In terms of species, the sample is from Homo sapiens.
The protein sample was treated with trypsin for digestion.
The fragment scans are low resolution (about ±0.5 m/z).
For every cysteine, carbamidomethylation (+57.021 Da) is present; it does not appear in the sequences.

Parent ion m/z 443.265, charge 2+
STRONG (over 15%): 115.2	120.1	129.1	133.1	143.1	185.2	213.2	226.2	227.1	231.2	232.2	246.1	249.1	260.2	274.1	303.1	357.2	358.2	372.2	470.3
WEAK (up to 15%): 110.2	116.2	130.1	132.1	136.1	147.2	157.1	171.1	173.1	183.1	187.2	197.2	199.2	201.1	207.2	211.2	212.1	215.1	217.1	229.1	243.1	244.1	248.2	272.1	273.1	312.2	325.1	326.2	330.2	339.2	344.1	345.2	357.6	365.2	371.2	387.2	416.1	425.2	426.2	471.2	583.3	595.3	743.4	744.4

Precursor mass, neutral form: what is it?
Neutral mass: 884.515 Da; formula: (m/z − 1.00728) × 2.

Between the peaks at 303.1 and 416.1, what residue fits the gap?
gap=113.0; residue=leucine or isoleucine (L/I); residue mass=113.1

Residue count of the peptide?
The peptide is 8 residues long.

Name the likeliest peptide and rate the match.
AACLLPKL
Reliability: 99%

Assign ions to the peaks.
a2 115.2
y1 132.1
b2 143.1
y2-NH3 243.1
y2 260.2
b3 303.1
y3-H2O 339.2
y3 357.2
y6^2 372.2
b4 416.1
y4 470.3
y4 M+1 471.2
y5 583.3
y6 743.4
y6 M+1 744.4

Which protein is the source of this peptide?
Albumin (ALB, P02768), residues 199 to 206.

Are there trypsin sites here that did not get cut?
Missed after K7; count 1.